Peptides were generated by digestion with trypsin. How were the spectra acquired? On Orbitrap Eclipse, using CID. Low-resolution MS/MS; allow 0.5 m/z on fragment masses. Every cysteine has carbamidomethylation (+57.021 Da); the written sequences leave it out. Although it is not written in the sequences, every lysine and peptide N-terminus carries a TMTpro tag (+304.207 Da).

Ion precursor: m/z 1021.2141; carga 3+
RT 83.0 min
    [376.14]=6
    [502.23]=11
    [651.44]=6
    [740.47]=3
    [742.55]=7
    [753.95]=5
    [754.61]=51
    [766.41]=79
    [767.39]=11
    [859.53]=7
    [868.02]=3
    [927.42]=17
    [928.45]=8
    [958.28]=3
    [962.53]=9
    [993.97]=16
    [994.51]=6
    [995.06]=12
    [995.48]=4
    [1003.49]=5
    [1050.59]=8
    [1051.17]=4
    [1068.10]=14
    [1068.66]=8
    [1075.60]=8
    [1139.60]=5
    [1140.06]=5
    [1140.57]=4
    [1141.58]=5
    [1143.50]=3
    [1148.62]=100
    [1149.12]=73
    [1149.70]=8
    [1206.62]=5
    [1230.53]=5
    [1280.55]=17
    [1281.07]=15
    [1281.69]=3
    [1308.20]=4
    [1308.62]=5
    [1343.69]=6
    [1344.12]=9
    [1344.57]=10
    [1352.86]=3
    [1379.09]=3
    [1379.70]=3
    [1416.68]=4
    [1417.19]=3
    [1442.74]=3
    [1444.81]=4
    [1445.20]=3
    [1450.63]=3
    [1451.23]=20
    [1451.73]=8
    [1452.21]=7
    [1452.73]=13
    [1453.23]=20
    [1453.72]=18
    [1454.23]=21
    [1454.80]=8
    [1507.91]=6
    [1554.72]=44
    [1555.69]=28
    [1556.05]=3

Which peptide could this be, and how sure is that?
AAGFDPVIKPLNSTDFYDQAQR (confidence 99%)

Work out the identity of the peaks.
376.14,b1
502.23,y4
651.44,b4
754.61,b9^2
766.41,b5
767.39,b5+i
859.53,b11^2
927.42,y7
928.45,y7+i
962.53,b7
993.97,y14^2
1050.59,y15^2
1068.10,b15^2
1075.60,b8
1139.60,y17-H2O^2
1141.58,b16^2
1143.50,y9
1148.62,y17^2
1206.62,y18^2
1230.53,y10
1280.55,b18^2
1308.62,y20^2
1344.12,y21^2
1344.57,y11
1507.91,b9
1554.72,y13
1555.69,y13+i